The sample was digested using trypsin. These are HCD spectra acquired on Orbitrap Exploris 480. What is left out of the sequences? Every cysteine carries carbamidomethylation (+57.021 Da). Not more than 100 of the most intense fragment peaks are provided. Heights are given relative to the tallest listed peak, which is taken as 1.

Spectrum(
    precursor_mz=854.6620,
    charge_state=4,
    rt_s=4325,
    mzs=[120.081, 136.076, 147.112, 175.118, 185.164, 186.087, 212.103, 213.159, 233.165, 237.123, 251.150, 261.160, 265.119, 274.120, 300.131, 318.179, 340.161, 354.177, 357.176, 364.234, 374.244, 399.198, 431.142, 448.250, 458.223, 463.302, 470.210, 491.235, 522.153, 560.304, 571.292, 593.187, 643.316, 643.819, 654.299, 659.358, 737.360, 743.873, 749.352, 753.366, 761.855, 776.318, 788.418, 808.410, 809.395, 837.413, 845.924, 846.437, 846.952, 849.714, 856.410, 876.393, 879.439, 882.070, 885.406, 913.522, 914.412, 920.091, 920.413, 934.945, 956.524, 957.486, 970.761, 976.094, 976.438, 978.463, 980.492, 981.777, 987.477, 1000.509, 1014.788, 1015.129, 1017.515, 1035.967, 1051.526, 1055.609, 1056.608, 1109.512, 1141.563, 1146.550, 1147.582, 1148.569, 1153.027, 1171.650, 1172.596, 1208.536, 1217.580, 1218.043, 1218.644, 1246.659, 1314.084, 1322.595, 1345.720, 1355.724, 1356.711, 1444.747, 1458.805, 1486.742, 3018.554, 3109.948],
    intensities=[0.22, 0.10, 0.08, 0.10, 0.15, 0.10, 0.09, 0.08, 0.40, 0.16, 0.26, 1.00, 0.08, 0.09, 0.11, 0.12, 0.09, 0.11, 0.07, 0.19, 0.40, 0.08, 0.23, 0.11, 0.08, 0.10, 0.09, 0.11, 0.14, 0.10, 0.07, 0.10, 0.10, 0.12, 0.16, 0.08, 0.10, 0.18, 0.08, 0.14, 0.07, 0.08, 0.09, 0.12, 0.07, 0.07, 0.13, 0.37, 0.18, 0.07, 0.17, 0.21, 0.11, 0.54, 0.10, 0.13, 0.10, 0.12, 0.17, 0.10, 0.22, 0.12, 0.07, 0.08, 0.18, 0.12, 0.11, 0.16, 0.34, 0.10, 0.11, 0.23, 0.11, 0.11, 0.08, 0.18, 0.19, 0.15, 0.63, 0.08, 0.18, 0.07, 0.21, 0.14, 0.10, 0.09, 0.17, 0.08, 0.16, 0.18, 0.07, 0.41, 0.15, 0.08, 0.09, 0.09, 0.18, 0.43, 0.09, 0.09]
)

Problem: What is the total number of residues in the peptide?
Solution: Residue count: 31.

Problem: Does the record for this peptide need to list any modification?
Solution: None to report.

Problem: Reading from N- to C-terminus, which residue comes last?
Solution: R = arginine.

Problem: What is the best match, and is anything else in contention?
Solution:
1. IFIVGGANPNQSFSDVHTMDLGTHQWDTATR | probable, 95%

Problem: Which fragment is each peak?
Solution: 175.12 y1, 448.25 y4, 749.35 y6, 643.32 y11(2+), 885.41 y15(2+), 934.95 y16(2+), 1035.97 y18(2+), 1109.51 y19(2+), 1153.03 y20(2+), 849.71 y22(3+), 1322.60 y23(2+), 882.07 y23(3+), 920.09 y24(3+), 981.78 y27(3+), 1014.79 y28(3+), 261.16 b2, 374.24 b3, 876.39 y15-H2O(2+), 1208.54 y21-NH3(2+), 1314.08 y23-NH3(2+), 233.17 a2, 186.09 GGA internal, 300.13 GGAN internal, 340.16 PNQ internal, 120.08 immonium F, 643.82 y11(2+) iso1, 1015.13 y28(3+) iso1

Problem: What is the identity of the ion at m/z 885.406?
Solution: It is y15(2+) at m/z 885.406: the last 15 residues (HTMDLGTHQWDTATR), charge 2+.

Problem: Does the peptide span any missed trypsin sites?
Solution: No.

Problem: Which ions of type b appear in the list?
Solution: b2 and b3.